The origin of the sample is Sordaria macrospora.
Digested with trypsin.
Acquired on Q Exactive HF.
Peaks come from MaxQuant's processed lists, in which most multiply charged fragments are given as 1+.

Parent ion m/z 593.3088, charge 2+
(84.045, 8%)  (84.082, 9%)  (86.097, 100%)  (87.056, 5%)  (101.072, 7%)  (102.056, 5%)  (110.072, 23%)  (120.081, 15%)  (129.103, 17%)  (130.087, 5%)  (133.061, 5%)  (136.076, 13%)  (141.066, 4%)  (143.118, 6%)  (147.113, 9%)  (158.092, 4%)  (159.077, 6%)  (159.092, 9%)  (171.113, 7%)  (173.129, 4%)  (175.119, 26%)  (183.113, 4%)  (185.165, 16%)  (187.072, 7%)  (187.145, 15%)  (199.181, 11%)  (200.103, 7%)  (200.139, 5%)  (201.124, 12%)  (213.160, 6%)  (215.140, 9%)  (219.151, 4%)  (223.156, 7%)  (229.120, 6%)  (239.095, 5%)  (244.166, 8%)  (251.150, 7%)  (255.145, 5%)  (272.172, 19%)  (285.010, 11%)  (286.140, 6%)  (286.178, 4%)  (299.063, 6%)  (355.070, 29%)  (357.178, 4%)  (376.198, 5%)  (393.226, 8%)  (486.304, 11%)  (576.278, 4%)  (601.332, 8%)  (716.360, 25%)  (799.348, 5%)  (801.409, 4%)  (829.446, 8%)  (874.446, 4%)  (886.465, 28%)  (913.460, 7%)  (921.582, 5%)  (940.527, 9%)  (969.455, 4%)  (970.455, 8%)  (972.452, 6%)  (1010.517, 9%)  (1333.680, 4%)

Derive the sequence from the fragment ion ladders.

Taking the precursor at m/z 593.3088 with its charge of 2+, we get a neutral mass of 1184.603 Da.

In the y series, reading runs from the C-terminus and begins at water plus a proton (19.018):
y1 175.119: +156.101 = R
y2 272.172: +97.053 = P
y4 486.304: +214.132 = a mass that would fit L/I + T
y5 601.332: +115.028 = D
y6 716.360: +115.028 = D
y7 829.446: +113.086 = L/I
y8 886.465: +57.019 = G
Interval from the last y ion to the full peptide (MH+): 299.15 = a mass that would fit L/I + W

b series from the N-terminal end, starting value H+ (1.007):
b? 187.072: +186.065 = a mass that would fit W, or A + D, or E + G
b? 357.178: +170.106 = a mass that would fit A + V, or G + L/I

Given the precursor mass, the b ion at 187.072 and the y ion at 886.465 break bonds that are 113.08 apart: L/I

That gives {186.065}LGLDD{214.132}PR; these steps do not settle the rest. Any L could be I.

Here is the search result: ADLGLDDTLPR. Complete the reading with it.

186.065 = AD (calculated 186.064)
214.132 = TL (calculated 214.132)
Total: 1184.604 Da calculated, 1184.603 Da from the precursor.

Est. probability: 99%
Peak identities:
m/z 86.097: imm(L/I)
m/z 158.092: y1-17
m/z 159.077: a2
m/z 175.119: y1
m/z 187.072: b2
m/z 255.145: y2-17
m/z 272.172: y2
m/z 286.140: DLG internal
m/z 357.178: b4
m/z 486.304: y4
m/z 601.332: y5
m/z 716.360: y6
m/z 829.446: y7
m/z 886.465: y8